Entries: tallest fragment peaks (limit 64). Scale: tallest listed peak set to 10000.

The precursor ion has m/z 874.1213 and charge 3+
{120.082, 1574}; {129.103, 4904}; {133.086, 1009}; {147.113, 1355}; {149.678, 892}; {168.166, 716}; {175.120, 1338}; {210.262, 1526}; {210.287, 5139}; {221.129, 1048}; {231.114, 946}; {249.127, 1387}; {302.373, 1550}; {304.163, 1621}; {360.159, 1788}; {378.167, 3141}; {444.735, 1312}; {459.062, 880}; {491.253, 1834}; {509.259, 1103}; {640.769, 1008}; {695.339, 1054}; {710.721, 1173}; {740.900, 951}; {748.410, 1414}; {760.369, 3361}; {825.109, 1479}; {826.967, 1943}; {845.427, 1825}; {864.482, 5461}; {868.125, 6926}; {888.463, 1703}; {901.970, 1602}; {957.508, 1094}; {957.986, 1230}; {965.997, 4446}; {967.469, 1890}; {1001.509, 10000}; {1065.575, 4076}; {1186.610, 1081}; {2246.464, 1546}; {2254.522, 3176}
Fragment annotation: Imm-F = 120.082; y1 = 175.120; a2 = 221.129; b2-H2O = 231.114; b2 = 249.127; y2 = 304.163; b3-H2O = 360.159; b3 = 378.167; y7^2 = 444.735; b4 = 491.253; y8^2 = 509.259; y19^3 = 748.410; y6 = 760.369; y21^3 = 825.109; y14^2 = 845.427; precursor-H2O^3 = 868.125; y7 = 888.463; y15^2 = 901.970; b17-H2O^2 = 957.508; y16^2 = 965.997; y17^2 = 1001.509; y18^2 = 1065.575; y20^2 = 1186.610
Putative peptide: FTELKAQLSTILEEEKAQQEER
How sure: very strong, 99%
Modified residues: none
Monoisotopic mass: 2619.3392 Da
Protein: Focal adhesion kinase 1 (PTK2, Q05397)
Neutral mass: 2619.342 Da
Stretches of unproven order: S9-E14, A17-E20

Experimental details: The biological source of the sample is Homo sapiens. Digestion protease: trypsin. Fragmentation method: HCD.